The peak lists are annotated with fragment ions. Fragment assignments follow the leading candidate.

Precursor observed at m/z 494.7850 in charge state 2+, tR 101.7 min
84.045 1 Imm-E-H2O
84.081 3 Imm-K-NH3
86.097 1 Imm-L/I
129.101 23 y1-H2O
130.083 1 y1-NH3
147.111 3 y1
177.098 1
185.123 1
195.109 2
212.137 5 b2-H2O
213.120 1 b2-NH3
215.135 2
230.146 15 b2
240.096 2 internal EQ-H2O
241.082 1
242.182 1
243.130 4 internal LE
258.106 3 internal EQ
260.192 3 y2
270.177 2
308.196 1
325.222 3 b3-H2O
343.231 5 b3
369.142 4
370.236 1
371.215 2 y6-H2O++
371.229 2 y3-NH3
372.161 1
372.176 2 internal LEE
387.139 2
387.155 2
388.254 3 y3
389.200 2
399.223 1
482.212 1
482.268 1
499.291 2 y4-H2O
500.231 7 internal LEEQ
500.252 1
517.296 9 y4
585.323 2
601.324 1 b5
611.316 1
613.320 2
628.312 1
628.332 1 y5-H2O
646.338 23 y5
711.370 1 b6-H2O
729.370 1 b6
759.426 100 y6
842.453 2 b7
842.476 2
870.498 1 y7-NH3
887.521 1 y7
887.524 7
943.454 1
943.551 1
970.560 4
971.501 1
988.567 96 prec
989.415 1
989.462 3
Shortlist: {"TKLEEQLK": 0.99}
Modified residues: none | Elemental formula: C43H77N11O15 | Calculated mass: 987.5601 Da | Precursor mass error: -4.7 ppm | Bond coverage: 7 of 7

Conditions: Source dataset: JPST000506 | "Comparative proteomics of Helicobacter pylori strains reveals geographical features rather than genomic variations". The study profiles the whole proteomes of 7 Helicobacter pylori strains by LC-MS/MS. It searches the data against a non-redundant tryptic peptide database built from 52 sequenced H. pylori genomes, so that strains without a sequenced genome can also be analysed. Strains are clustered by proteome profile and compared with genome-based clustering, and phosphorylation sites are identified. Sample details: organism: Helicobacter pylori. Proteins were proteolysed with trypsin.